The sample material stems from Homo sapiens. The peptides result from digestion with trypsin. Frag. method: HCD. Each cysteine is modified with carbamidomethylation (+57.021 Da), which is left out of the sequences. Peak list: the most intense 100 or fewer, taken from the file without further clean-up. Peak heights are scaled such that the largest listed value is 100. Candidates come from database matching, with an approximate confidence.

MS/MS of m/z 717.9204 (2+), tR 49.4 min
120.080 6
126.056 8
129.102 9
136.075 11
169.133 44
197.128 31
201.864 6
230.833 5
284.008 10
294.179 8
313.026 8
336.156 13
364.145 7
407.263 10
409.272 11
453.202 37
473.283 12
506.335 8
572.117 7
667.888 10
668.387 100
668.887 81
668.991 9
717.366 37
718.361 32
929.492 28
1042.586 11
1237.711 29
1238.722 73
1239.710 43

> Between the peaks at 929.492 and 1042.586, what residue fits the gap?
Spacing 113.094 -> leucine or isoleucine (L/I), residue mass 113.084.

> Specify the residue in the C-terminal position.
Arginine, written R.

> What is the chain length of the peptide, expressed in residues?
Length: 13 residues.

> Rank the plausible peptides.
VPPVIVLEN[Deamidated]QGLR
Reliability: 0.95

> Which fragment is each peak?
a2 (169.13), b2 (197.13), b3 (294.18), int PPVI (407.26), y4 (473.28), b5 (506.34), y12++ (668.39), y12++ isotope (668.89), y8 (929.49), y9 (1042.59), y11 (1238.72)

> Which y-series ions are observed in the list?
y4, y8, y9, y11 and y12.

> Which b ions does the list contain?
b2, b3 and b5.